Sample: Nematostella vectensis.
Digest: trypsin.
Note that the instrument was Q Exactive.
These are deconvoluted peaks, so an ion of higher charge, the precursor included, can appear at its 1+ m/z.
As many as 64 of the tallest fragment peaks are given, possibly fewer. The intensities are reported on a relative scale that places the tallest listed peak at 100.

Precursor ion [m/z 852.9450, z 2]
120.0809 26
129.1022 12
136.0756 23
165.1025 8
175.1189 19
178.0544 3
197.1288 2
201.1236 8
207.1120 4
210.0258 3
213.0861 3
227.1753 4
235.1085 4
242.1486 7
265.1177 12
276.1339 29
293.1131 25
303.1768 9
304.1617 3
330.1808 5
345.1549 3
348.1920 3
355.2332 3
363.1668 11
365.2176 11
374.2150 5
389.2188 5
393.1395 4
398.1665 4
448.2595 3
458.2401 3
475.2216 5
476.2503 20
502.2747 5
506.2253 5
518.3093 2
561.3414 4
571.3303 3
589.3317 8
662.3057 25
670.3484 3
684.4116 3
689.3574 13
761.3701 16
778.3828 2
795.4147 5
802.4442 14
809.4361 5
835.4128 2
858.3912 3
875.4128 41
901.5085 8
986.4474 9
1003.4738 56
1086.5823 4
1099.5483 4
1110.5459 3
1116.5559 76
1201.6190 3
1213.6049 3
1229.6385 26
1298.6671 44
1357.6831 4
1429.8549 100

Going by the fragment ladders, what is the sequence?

Given a precursor m/z of 852.9450 and a charge of 2+, the neutral mass equals 1703.875 Da.

Take water plus a proton (19.018) as the start and read the y series from the C-terminus:
y1 175.1189: +156.1011 = R
y2 303.1768: +128.0579 = Q
y3 374.2150: +71.0382 = A
y4 502.2747: +128.0597 = Q
y5 662.3057: +160.0310 = C(+57.02)
y6 761.3701: +99.0644 = V
y7 875.4128: +114.0427 = N
y8 1003.4738: +128.0610 = Q
y9 1116.5559: +113.0821 = L/I
y10 1229.6385: +113.0826 = L/I
Between the last y ion and the whole peptide (MH+): 475.24 = unidentified residues

We read the b series from the N-terminus, starting from a proton (1.007):
b2 201.1236: +200.1163 = tentatively L/I + S, or T + V, order unknown
b3 348.1920: +147.0684 = F
b4 476.2503: +128.0583 = Q
b5 589.3317: +113.0814 = L/I

That gives [gap 200.1163]FQLLQNVC[Carbamidomethyl]QAQR; these steps do not settle the rest. Each L may be isoleucine.

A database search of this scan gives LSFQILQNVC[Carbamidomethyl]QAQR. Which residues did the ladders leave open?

200.1163 Da is LS, whose residues add up to 200.116.
Whole peptide: calculated 1703.878 Da, measured 1703.875.

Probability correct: 99%
Peak labels:
mz,ion
120.0809,immonium F
175.1189,y1
201.1236,b2
207.1120,internal-SF-CO
227.1753,internal-IL
235.1085,internal-SF
242.1486,internal-QI
276.1339,internal-FQ
303.1768,y2
330.1808,b3-H2O
345.1549,internal-SFQ-H2O
348.1920,b3
355.2332,internal-QIL
363.1668,internal-SFQ
374.2150,y3
389.2188,internal-FQI
458.2401,b4-H2O
476.2503,b4
502.2747,y4
561.3414,a5
571.3303,b5-H2O
589.3317,b5
662.3057,y5
684.4116,b6-H2O
761.3701,y6
858.3912,y7-NH3
875.4128,y7
986.4474,y8-NH3
1003.4738,y8
1116.5559,y9
1229.6385,y10